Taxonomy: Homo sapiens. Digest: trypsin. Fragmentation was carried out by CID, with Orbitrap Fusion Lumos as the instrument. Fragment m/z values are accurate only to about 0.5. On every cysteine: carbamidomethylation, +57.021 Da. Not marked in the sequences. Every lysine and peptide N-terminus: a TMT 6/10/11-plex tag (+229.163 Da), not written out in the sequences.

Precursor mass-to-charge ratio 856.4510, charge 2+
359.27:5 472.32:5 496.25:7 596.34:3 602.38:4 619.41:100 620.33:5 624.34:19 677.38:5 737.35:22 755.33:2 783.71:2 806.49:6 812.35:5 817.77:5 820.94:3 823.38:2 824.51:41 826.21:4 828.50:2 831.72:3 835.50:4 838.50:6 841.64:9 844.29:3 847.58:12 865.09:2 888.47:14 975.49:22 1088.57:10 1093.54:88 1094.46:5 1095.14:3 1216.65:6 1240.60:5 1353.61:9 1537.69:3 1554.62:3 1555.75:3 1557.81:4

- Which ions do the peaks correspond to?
  472.32 -> y4, 619.41 -> y5, 888.47 -> y8, 975.49 -> y9, 1088.57 -> y10, 1216.65 -> y11, 1353.61 -> y12, 677.38 -> y12²⁺, 359.27 -> b1, 496.25 -> b2, 624.34 -> b3, 737.35 -> b4, 824.51 -> b5, 1093.54 -> b8, 1240.60 -> b9, 1537.69 -> b12, 602.38 -> y5-NH3, 806.49 -> b5-H2O, 596.34 -> a3, 847.58 -> precursor-H2O²⁺, 620.33 -> y5 isotope, 1094.46 -> b8 isotope

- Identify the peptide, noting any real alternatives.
  1. EHQISPGDFPSLR (secure)

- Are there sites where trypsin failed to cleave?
  No missed sites.